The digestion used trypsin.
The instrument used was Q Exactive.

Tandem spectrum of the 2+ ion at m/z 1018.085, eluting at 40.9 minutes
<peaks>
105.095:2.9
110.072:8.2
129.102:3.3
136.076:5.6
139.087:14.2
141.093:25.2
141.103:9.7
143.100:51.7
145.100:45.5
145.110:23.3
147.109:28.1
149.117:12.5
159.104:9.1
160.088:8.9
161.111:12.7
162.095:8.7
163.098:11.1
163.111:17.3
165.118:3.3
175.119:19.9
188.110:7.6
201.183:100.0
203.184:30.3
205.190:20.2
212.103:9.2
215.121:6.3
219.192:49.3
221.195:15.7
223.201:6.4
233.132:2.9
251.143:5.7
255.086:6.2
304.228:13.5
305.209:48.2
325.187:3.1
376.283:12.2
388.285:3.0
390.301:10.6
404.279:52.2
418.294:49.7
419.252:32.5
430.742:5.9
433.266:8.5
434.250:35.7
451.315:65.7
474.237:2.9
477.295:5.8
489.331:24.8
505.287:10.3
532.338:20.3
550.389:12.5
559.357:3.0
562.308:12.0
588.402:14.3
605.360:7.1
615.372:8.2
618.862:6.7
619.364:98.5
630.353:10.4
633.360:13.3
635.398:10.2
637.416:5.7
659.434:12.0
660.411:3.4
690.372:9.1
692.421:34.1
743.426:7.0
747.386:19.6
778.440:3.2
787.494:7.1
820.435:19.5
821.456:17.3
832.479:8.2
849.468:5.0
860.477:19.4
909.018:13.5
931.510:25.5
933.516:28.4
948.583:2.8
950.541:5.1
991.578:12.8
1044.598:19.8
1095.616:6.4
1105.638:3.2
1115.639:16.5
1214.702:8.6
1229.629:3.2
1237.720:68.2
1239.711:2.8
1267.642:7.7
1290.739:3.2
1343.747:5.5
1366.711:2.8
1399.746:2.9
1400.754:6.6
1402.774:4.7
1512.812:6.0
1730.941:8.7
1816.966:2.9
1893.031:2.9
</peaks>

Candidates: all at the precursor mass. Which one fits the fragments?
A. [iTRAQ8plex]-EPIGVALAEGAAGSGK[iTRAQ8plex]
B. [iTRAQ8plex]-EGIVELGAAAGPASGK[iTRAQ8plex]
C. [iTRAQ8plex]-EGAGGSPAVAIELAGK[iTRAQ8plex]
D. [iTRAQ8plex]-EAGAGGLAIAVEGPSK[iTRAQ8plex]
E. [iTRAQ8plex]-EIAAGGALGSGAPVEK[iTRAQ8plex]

D

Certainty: 0.99
Peak annotations: 451.315 -> y(1), 635.398 -> y(3), 692.421 -> y(4), 821.456 -> y(5), 991.578 -> y(7), 434.250 -> b(1), 505.287 -> b(2), 562.308 -> b(3), 633.360 -> b(4), 690.372 -> b(5), 747.386 -> b(6), 860.477 -> b(7), 931.510 -> b(8), 1044.598 -> b(9), 1115.639 -> b(10), 1214.702 -> b(11), 1343.747 -> b(12), 1400.754 -> b(13), 477.295 -> a(2), 832.479 -> a(7), 305.209 -> tag ion